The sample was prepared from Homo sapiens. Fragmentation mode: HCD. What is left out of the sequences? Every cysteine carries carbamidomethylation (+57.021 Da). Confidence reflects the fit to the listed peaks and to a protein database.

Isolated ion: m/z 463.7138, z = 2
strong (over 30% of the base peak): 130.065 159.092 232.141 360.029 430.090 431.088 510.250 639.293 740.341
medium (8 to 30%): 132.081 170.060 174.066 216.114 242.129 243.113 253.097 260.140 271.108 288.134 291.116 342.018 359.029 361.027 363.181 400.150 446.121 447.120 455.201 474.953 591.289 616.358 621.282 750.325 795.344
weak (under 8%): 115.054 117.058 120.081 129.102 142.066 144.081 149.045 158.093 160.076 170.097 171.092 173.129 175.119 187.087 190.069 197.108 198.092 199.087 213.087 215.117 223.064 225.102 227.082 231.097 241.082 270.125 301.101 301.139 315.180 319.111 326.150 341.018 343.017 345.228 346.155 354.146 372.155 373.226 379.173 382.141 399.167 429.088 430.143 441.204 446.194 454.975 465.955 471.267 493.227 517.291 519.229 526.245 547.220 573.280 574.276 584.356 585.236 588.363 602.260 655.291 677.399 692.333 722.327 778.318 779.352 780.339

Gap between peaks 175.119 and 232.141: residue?
A residue mass of 57.021, that of glycine (G), matches the observed gap of 57.022.

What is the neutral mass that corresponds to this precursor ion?
Subtract 1.00728 from the m/z and multiply the result by 2: 925.413 Da.

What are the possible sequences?
WTEFMGR
Probability: 99%

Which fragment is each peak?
[(639.29, "y5+"), (159.09, "W immonium"), (510.25, "y4+"), (740.34, "y6+"), (232.14, "y2+"), (363.18, "y3+"), (288.13, "b2+"), (260.14, "a2+"), (621.28, "y5-H2O+"), (455.20, "precursor-NH3++"), (215.12, "y2-NH3+"), (175.12, "y1+"), (120.08, "F immonium"), (270.13, "b2-H2O+"), (399.17, "b3-H2O+"), (158.09, "y1-NH3+"), (722.33, "y6-H2O+"), (346.16, "y3-NH3+"), (213.09, "internal TE-H2O"), (231.10, "internal TE"), (493.23, "y4-NH3+")]

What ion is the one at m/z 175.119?
The identity of the m/z 175.119 peak is y1+: the last residue (R), charge 1+.

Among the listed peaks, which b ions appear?
b2.

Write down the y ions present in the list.
y1, y2, y3, y4, y5 and y6.

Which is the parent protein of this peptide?
Pyridoxal phosphate phosphatase PHOSPHO2 (PHOSPHO2, Q8TCD6), residues 44 to 50.